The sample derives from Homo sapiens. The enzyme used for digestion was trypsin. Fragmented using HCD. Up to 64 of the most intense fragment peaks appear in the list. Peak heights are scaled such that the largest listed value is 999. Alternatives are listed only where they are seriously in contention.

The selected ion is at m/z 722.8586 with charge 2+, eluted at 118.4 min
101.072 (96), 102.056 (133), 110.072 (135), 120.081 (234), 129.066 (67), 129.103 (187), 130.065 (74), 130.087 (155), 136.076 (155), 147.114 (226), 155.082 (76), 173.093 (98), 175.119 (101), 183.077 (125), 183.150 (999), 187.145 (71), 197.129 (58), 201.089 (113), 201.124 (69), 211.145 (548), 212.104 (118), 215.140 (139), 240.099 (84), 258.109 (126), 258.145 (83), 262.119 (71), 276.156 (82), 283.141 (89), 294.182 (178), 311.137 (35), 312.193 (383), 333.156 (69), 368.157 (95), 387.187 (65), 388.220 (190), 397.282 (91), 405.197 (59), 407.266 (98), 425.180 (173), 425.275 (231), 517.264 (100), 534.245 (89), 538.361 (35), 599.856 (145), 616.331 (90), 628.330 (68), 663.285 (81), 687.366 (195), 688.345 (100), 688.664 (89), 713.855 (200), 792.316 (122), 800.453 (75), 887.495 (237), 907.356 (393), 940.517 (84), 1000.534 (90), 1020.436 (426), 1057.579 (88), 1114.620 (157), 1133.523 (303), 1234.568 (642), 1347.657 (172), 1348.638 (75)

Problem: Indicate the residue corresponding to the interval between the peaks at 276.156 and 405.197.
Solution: Peak-to-peak difference 129.041; matches glutamate (E), residue mass 129.043.

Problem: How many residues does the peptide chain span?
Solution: Residue count: 12.

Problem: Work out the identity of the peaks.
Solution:
| m/z | ion |
|---|---|
| 147.114 | y1 +K |
| 276.156 | y2 +E |
| 405.197 | y3 +E |
| 534.245 | y4 +E |
| 663.285 | y5 +E |
| 907.356 | y7 +DE |
| 1020.436 | y8 +I |
| 1133.523 | y9 +L |
| 1234.568 | y10 +T |
| 1347.657 | y11 +L |
| 211.145 | b2 +PL |
| 312.193 | b3 +T |
| 425.275 | b4 +L |
| 538.361 | b5 +I |
| 129.103 | y1-H2O |
| 130.087 | y1-NH3 |
| 258.145 | y2-H2O |
| 387.187 | y3-H2O |
| 294.182 | b3-H2O |
| 407.266 | b4-H2O |
| 183.150 | a2 |
| 397.282 | a4 |
| 713.855 | p-H2O(2+) |
| 187.145 | int LT-CO |
| 197.129 | int LT-H2O |
| 215.140 | int LT |
| 102.056 | immonium E |

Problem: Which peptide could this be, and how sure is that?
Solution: {"PLTLIDEEEEEK": "very strong, 99%"}